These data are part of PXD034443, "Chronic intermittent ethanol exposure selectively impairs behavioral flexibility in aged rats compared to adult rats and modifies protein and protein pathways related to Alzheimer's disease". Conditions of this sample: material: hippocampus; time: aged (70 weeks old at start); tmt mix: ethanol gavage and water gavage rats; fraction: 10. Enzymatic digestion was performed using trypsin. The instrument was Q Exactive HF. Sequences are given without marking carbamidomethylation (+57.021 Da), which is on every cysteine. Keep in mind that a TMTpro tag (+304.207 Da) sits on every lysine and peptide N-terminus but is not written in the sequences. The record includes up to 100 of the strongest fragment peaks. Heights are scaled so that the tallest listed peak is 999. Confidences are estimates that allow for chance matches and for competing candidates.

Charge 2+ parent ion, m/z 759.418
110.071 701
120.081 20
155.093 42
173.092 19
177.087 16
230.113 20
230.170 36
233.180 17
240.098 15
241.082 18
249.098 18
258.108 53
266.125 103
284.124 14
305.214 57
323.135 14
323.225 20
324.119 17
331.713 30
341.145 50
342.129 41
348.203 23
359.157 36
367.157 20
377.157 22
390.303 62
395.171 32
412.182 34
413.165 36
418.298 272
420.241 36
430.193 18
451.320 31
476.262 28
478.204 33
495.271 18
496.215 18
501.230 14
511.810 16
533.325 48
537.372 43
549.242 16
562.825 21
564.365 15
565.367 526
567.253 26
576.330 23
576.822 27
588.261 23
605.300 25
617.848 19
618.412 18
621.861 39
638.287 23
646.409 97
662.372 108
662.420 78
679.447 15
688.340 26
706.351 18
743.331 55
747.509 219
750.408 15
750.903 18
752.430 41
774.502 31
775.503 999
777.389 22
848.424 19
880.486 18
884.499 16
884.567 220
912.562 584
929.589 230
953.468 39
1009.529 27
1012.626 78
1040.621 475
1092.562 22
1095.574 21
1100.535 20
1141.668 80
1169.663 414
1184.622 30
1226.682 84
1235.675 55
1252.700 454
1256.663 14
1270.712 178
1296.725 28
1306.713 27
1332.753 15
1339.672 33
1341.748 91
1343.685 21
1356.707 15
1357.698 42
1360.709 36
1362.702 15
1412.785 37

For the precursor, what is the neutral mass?
Result 1516.821 Da; calc: (m/z − 1.00728) × 2.

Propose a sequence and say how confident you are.
LFPLHQETAAS
Probability correct: 99%

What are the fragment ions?
177.087 -> y2, 743.331 -> y7, 953.468 -> y9, 1100.535 -> y10, 418.298 -> b1, 565.367 -> b2, 662.420 -> b3, 775.503 -> b4, 912.562 -> b5, 1040.621 -> b6, 1169.663 -> b7, 1270.712 -> b8, 1341.748 -> b9, 1412.785 -> b10, 230.113 -> y3-H2O, 588.261 -> y6-H2O, 511.810 -> b6-H2O(2+), 576.330 -> b7-H2O(2+), 576.822 -> b7-NH3(2+), 1252.700 -> b8-H2O, 662.372 -> b9-H2O(2+), 390.303 -> a1, 537.372 -> a2, 747.509 -> a4, 884.567 -> a5, 1012.626 -> a6, 1141.668 -> a7, 750.408 -> prec-H2O(2+), 750.903 -> prec-NH3(2+), 173.092 -> int(TA), 240.098 -> int(QE-H2O), 258.108 -> int(QE), 266.125 -> int(HQ), 341.145 -> int(QET-H2O), 348.203 -> int(PLH), 359.157 -> int(QET), 377.157 -> int(HQE-H2O), 395.171 -> int(HQE), 430.193 -> int(QETA), 476.262 -> int(PLHQ), 495.271 -> int(FPLH), 496.215 -> int(HQET), 605.300 -> int(PLHQE), 706.351 -> int(PLHQET), 110.071 -> imm H, 120.081 -> imm F, 305.214 -> whole tag

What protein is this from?
Kinesin heavy chain isoform 5A (Kif5a, Q6QLM7), residues 1017 to 1027.

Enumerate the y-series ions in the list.
y2, y7, y9 and y10.

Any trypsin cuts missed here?
No, none.